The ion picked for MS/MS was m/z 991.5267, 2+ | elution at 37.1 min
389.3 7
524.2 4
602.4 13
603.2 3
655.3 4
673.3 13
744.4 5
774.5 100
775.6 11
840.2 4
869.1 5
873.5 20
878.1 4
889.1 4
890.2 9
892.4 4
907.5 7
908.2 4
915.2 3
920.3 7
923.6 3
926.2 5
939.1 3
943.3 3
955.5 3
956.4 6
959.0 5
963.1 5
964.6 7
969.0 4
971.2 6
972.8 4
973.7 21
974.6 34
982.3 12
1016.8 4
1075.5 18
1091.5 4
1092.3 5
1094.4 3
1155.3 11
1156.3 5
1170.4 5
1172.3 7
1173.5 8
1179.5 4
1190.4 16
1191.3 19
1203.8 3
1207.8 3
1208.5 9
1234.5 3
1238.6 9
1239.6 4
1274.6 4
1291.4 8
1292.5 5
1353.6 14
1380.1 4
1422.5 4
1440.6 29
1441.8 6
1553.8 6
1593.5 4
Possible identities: {"LNNSLSDYTTVTANVLTR": "high"}
Formula: C84H140N24O31; Theoretical neutral mass: 1981.0116 Da; Error: +13.7 ppm; Matched intensity: 68%; Residues the ladder does not order: L1-N2, N3-S4, N14-V15, L16-R18
Matched peaks:
389.3 7 y3
524.2 4 b5-H2O
602.4 13 y5
603.2 3 ?
655.3 4 y6-H2O
673.3 13 y6
744.4 5 b7
774.5 100 y7
775.6 11 y7 isotope
840.2 4 ?
869.1 5 ?
873.5 20 y8
878.1 4 y16 2+
889.1 4 ?
890.2 9 b8-NH3
892.4 4 ?
907.5 7 b8
908.2 4 ?
915.2 3 ?
920.3 7 ?
923.6 3 ?
926.2 5 ?
939.1 3 ?
943.3 3 ?
955.5 3 ?
956.4 6 y9-H2O
959.0 5 ?
963.1 5 ?
964.6 7 ?
969.0 4 ?
971.2 6 ?
972.8 4 ?
973.7 21 ?
974.6 34 y9
982.3 12 prec-H2O 2+
1016.8 4 ?
1075.5 18 y10
1091.5 4 b10-H2O
1092.3 5 b10-NH3
1094.4 3 ?
1155.3 11 ?
1156.3 5 ?
1170.4 5 ?
1172.3 7 ?
1173.5 8 ?
1179.5 4 ?
1190.4 16 b11-H2O
1191.3 19 b11-NH3
1203.8 3 ?
1207.8 3 ?
1208.5 9 b11
1234.5 3 ?
1238.6 9 y11
1239.6 4 y11 isotope
1274.6 4 ?
1291.4 8 b12-H2O
1292.5 5 ?
1353.6 14 y12
1380.1 4 ?
1422.5 4 ?
1440.6 29 y13
1441.8 6 ?
1553.8 6 y14
1593.5 4 ?

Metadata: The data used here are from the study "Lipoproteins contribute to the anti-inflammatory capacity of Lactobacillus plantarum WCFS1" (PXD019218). Sample species: Lactiplantibacillus plantarum WCFS1. Conditions of this sample: strain: WCFS1; material: culture supernatant proteins; medium: chemically defined medium; extract: TCA precipitation, SDS-PAGE gel slices; genotype: lgt deletion mutant; fraction: gel slice 5. The sample was digested using trypsin. These are CID spectra acquired on LTQ Orbitrap. Fragments were measured at unit resolution, so match them within 0.5 m/z.